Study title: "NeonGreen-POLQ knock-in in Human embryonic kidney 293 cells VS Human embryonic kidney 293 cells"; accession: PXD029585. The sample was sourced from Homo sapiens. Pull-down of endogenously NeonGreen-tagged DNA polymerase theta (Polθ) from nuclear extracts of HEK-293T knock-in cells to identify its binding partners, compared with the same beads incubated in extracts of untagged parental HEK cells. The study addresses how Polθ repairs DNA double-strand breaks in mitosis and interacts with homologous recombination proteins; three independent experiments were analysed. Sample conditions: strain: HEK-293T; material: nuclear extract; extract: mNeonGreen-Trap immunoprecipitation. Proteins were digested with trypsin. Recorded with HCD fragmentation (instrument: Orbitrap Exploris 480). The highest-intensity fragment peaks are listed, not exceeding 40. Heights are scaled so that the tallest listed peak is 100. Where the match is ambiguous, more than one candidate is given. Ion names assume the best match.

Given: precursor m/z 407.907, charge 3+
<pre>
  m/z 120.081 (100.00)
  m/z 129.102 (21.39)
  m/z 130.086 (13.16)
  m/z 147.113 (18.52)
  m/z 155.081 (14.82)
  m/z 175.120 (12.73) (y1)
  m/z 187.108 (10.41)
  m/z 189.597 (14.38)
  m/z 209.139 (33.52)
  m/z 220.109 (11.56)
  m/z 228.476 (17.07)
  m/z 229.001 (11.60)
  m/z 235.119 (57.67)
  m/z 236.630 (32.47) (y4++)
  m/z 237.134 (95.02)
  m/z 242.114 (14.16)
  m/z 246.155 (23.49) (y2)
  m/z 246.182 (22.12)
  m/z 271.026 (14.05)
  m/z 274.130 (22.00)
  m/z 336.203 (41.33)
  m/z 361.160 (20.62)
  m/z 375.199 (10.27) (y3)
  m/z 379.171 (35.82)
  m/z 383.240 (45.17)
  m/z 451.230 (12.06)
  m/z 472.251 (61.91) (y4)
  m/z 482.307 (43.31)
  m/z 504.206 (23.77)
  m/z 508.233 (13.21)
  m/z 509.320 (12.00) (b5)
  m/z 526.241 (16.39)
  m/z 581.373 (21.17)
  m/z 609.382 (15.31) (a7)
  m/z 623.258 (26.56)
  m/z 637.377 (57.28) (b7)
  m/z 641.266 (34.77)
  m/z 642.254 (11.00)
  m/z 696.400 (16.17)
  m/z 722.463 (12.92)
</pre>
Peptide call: LRPAAAGLPEAR, probability 99%
Formula: C53H92N18O15; Theoretical neutral mass: 1220.6990 Da; Intensity explained: 21%; Cleavages seen: 6 of 11; Stretches of unproven order: L1-A5, A6-G7
Probable co-eluting peptide: HPGSFDVVHVK (3+, m/z 407.88): 147.113 [y1], 235.119 [b2], 246.182 [y2], 379.171 [b4], 383.240 [y3], 482.307 [y4], 526.241 [b5], 581.373 [y5], 641.266 [b6], 696.400 [y6]